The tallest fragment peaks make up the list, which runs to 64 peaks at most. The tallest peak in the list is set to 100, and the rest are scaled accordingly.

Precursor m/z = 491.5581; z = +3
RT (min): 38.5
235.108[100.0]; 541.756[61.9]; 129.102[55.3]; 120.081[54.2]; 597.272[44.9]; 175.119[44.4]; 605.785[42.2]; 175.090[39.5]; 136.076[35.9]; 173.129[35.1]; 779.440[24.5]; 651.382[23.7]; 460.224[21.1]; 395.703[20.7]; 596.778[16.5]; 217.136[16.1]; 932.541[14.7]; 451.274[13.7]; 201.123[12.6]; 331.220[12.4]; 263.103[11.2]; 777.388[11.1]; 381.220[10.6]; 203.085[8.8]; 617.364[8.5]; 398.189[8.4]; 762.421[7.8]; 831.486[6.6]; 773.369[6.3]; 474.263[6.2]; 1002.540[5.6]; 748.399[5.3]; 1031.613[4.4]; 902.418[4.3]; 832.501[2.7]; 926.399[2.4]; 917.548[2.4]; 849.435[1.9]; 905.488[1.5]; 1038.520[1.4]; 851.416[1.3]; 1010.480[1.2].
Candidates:
#1 DFQYEAMQERR	99%
Modifications: none | Molecular formula: C62H93N19O21S | Calculated monoisotopic mass: 1471.6514 Da | Precursor error: +0.7 ppm | Explained intensity: 65%
Peak assignments:
| m/z | ion |
|---|---|
| 175.12 | y_1+ |
| 331.22 | y_2+ |
| 395.70 | y_6++ |
| 460.22 | y_7++ |
| 541.76 | y_8++ |
| 605.79 | y_9++ |
| 263.10 | b_2+ |
| 773.37 | y_6-NH3+ |
| 902.42 | y_7-NH3+ |
| 596.78 | y_9-H2O++ |
| 597.27 | y_9-NH3++ |
| 235.11 | a_2+ |
| 175.09 | int AM-CO |
| 203.09 | int AM |
| 120.08 | imm. F |
| 136.08 | imm. Y |

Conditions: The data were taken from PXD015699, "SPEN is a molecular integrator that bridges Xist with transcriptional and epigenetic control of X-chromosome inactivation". Species sampled: Mus musculus. Conditions of this sample: material: nuclear extract; extract: GFP-trap immunoprecipitate. Protein digestion was performed with trypsin. Spectra from Q Exactive HF-X, fragmentation method HCD.